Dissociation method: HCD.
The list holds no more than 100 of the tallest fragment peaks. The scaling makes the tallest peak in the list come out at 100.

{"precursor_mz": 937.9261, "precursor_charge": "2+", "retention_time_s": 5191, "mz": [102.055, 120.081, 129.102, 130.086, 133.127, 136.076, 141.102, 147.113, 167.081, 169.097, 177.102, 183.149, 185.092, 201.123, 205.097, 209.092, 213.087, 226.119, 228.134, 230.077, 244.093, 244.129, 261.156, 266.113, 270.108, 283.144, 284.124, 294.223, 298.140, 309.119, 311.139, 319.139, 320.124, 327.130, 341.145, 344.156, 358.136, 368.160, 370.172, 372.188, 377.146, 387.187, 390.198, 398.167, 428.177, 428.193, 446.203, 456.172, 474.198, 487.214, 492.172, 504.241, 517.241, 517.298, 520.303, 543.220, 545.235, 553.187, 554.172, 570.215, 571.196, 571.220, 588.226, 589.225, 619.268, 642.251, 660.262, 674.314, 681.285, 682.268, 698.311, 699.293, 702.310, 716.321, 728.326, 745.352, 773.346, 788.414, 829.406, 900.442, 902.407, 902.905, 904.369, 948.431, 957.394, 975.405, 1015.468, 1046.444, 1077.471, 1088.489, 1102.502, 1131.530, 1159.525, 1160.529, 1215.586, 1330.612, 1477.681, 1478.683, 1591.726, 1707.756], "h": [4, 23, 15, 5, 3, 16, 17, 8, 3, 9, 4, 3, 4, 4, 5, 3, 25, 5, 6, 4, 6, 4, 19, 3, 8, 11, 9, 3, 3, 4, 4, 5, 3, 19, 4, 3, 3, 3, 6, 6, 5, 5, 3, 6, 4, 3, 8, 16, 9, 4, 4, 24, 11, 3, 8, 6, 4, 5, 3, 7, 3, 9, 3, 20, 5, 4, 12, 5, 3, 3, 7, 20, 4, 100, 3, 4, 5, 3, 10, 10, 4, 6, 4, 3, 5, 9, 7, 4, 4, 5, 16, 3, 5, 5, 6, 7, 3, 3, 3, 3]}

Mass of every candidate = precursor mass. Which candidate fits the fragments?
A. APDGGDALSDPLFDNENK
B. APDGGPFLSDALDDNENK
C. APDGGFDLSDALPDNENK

C, namely APDGGFDLSDALPDNENK.

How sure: secure, 99%
Interpreted peaks: y6 at 716.321, int. PD at 213.087, y4 at 504.241, imm. F at 120.081, y6-NH3 at 699.293, int. PDGGFD at 589.225, y2 at 261.156, int. PDN at 327.130, a2 at 141.102, y10 at 1102.502, int. PDNE at 456.172, y1-H2O at 129.102, b7 at 660.262, a6 at 517.241, y7 at 829.406, y8 at 900.442, b2 at 169.097, int. PDGGF at 474.198, b10 at 975.405, b3 at 284.124, int. PDG at 270.108, y1 at 147.113, y12 at 1330.612, y9 at 1015.468, int. PDNEN at 570.215, y6-H2O at 698.311, y11 at 1215.586, a5 at 370.172, y17++ iso1 at 902.905, int. NE at 244.093, b5 at 398.167, y3-H2O at 372.188, b10-H2O at 957.394, y5 at 619.268, y1-NH3 at 130.086, b8 at 773.346, b12 iso1 at 1160.529, int. GF at 205.097, int. LSDA at 387.187, b12 at 1159.525, int. DGGF at 377.146, y2-NH3 at 244.129, b6 at 545.235, imm. E at 102.055, int. PD-CO at 185.092, int. GF-CO at 177.102, int. LS at 201.123, b11 at 1046.444, b7-H2O at 642.251, int. DN at 230.077, b4 at 341.145, y4-NH3 at 487.214, y17++ at 902.407, a8 at 745.352, y3 at 390.198, b3-H2O at 266.113, y13 iso1 at 1478.683, a12 at 1131.530, y13 at 1477.681, y15 at 1591.726, int. NEN at 358.136, int. GFD at 320.124